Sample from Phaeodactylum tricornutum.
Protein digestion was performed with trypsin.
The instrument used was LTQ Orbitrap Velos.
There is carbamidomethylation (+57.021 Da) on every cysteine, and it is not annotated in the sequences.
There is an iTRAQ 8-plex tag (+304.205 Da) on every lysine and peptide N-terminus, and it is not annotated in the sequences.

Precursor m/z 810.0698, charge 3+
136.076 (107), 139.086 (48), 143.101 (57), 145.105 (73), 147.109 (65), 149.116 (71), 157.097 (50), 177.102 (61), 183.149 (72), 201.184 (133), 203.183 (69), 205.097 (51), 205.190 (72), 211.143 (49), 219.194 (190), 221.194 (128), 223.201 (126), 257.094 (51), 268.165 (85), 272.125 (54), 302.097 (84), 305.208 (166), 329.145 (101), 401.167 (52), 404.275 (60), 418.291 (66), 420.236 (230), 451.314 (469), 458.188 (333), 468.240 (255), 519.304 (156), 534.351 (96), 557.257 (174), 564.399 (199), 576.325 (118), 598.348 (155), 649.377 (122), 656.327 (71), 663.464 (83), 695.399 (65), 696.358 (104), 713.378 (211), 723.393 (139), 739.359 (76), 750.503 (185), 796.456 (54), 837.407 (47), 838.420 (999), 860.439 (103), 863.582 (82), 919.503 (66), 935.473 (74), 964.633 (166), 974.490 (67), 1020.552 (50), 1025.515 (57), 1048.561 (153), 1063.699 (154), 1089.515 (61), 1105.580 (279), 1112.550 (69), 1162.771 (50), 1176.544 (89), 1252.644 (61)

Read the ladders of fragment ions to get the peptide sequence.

The precursor's neutral mass is 2427.188 Da, given m/z 810.0698 and charge 3+.

y ladder (C-terminus first), start = water + proton (19.018):
y1 451.314: +432.296 = K(+304.21)
y2 598.348: +147.034 = M(+15.99)
y3 713.378: +115.030 = D
y4 860.439: +147.061 = F
y5 974.490: +114.051 = N
y6 1089.515: +115.025 = D
y7 1176.544: +87.029 = S
Step from the last y ion to MH+: 1251.65 = unidentified residues

b ions read from the N-terminal end; the starting point is a proton (1.007):
b1 420.236: +419.229 = D with the terminal +304.21
b2 519.304: +99.068 = V
b3 576.325: +57.021 = G
b4 723.393: +147.068 = F
b5 838.420: +115.027 = D
b6 935.473: +97.053 = P
b7 1048.561: +113.088 = L/I
b8 1105.580: +57.019 = G
b9 1252.644: +147.064 = F

This spectrum was matched to DVGFDPLGFSDNFDM[Oxidation]K, which has a computed mass of 2427.188 Da. The ladders do not distinguish L from I.

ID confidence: 0.99
Labelled peaks: b5 = 838.420 | y1 = 451.314 | b8 = 1105.580 | b1 = 420.236 | y3 = 713.378 | whole tag = 305.208 | b2 = 519.304 | y2 = 598.348 | b7 = 1048.561 | b4 = 723.393 | y3-64 = 649.377 | b3 = 576.325 | y3-17 = 696.358 | y4 = 860.439 | y2-64 = 534.351 | y7 = 1176.544 | internal PLG = 268.165 | b6 = 935.473 | internal PL-28 = 183.149 | y7-64 = 1112.550 | y5 = 974.490 | a4 = 695.399 | y6 = 1089.515 | internal GF-28 = 177.102 | b9 = 1252.644 | y6-64 = 1025.515 | internal GF = 205.097 | internal VG = 157.097 | internal PL = 211.143